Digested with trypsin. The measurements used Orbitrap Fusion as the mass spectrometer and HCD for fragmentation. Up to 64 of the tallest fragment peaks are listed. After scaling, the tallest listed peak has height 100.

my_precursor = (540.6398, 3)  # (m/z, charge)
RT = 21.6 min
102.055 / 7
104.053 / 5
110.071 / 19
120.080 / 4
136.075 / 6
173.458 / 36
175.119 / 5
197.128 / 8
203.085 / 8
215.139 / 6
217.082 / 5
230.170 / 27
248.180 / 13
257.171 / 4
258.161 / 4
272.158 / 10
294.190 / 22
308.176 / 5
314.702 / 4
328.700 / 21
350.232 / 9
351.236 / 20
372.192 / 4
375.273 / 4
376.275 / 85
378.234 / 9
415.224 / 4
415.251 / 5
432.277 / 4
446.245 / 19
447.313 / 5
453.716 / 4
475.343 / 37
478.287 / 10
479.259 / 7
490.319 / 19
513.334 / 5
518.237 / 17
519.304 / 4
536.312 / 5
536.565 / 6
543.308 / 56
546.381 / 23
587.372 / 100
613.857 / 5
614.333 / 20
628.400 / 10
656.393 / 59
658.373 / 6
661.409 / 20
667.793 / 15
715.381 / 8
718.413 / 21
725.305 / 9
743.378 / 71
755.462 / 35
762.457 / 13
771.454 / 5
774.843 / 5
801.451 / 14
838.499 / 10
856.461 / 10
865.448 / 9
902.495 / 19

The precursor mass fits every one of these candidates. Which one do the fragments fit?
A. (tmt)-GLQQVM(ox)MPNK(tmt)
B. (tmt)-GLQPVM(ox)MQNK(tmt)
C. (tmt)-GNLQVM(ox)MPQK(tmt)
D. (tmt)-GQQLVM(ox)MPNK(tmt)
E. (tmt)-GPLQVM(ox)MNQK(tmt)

D, sequence (tmt)-GQQLVM(ox)MPNK(tmt).

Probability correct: 99%
Interpreted peaks:
mz,ion
104.053,M immonium
230.170,intact tag
294.190,y3(2+)
376.275,y1
415.251,b2
490.319,y2
519.304,prec-64(3+)
543.308,b3
587.372,y3
628.400,a4
656.393,b4
718.413,y4
755.462,b5
801.451,y5-64
838.499,b6-64
865.448,y5
902.495,b6